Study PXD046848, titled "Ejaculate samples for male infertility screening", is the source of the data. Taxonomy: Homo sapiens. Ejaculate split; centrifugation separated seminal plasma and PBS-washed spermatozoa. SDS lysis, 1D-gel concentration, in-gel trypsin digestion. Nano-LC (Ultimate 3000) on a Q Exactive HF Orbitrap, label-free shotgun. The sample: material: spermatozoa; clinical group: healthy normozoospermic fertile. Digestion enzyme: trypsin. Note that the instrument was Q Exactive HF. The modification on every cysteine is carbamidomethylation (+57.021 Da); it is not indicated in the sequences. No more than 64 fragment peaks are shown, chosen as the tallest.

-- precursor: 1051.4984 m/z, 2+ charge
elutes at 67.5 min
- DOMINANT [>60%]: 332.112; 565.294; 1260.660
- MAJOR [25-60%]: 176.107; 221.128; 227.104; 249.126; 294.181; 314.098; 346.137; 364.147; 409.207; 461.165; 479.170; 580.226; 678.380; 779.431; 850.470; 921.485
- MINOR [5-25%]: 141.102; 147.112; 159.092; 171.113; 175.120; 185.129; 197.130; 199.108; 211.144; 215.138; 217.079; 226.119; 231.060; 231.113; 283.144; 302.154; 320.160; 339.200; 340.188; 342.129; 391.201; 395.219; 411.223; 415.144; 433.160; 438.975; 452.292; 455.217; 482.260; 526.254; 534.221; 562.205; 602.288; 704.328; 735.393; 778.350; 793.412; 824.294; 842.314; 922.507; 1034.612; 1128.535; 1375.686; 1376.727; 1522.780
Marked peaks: 147.11 y1 +K, 294.18 y2 +F, 409.21 y3 +D, 565.29 y5 +GV, 678.38 y6 +I, 779.43 y7 +T, 850.47 y8 +A, 1260.66 y12, 1375.69 y13 +D, 1522.78 y14 +F, 249.13 b2 +FT, 364.15 b3 +D, 479.17 b4 +D, 580.23 b5 +T, 842.31 b7 +FD, 391.20 y3-H2O, 231.11 b2-H2O, 346.14 b3-H2O, 461.17 b4-H2O, 562.21 b5-H2O, 824.29 b7-H2O, 221.13 a2, 171.11 internal IG, 185.13 internal LA, 197.13 internal TI-H2O, 199.11 internal PE-CO, 215.14 internal TI, 227.10 internal PE, 231.06 internal DD, 340.19 internal PEL, 342.13 internal DPE, 411.22 internal PELA, 482.26 internal PELAA
Potential peptides:
* FTDDTFDPELAATIGVDFK (prob. 0.99)
Modified residues: none; Elemental formula: C96H140N20O33; Share of listed intensity explained: 66%